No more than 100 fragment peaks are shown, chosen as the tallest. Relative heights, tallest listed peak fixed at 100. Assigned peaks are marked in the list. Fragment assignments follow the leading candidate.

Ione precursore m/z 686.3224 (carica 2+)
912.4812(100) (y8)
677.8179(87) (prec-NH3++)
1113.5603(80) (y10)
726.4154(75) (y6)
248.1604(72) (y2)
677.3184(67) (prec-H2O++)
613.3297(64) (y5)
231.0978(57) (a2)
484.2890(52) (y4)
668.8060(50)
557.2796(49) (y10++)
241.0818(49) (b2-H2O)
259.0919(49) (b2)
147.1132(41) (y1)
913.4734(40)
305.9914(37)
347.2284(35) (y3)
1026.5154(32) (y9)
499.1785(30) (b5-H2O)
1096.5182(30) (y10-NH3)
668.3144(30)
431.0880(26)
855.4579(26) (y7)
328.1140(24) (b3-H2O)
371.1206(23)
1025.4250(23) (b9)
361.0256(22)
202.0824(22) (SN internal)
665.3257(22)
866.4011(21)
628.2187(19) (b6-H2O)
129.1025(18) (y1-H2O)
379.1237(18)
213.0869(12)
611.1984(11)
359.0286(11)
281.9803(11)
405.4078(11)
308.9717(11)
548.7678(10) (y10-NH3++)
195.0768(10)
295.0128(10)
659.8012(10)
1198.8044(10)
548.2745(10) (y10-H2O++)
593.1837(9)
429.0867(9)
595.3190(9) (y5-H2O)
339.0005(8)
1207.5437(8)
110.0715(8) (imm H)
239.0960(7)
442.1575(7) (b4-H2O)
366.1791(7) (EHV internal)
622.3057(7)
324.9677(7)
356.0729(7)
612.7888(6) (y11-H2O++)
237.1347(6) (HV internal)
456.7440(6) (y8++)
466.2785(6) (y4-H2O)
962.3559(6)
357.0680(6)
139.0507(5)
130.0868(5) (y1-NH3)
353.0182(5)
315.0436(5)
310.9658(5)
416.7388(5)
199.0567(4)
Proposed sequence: Q[+0.9840]ESNGEIEHVTK
Posterior probability: 0.99
Also possible: none
Molecular formula: C56H90N16O24
Theoretical neutral mass: 1370.6314 Da
Mass error: -0.8 ppm
Backbone bonds with an ion: 10 of 11
Taxon: Homo sapiens
Measured neutral mass: 1370.630 Da
Residues whose order the peaks leave open: Q1-E2

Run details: The sample originates from Homo sapiens. Tandem mass spectra were obtained by HCD.